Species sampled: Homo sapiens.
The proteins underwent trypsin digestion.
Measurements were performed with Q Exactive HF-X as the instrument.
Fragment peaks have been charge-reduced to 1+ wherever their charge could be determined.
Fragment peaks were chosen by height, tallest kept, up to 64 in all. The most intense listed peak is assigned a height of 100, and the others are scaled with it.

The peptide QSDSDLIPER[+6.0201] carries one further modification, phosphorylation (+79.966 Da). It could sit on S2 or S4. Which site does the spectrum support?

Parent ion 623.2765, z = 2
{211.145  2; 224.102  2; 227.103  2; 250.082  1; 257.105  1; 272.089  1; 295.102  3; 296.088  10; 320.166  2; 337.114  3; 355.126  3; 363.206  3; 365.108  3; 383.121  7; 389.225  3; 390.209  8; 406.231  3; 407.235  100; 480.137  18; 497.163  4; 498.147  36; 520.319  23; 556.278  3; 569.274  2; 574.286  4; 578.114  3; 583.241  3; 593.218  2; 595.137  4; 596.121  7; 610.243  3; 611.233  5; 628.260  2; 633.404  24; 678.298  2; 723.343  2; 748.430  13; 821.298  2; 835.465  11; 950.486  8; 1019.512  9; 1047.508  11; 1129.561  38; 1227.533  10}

The observation of y7 at 835.465 and y8 at 950.486 is consistent with S2 and inconsistent with S4. Site: S2. Peptide: QS[+79.9663]DSDLIPER[+6.0201].

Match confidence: very strong, 99%
Fragment assignments: 211.145 (int. IP) | 227.103 (int. PE) | 389.225 (y3-H2O) | 390.209 (y3-NH3) | 407.235 (y3) | 520.319 (y4) | 574.286 (p-H3PO4++) | 595.137 (b5-H2O) | 596.121 (b5-NH3) | 628.260 (b6-H3PO4) | 633.404 (y5) | 748.430 (y6) | 835.465 (y7) | 950.486 (y8) | 1019.512 (y9-H3PO4)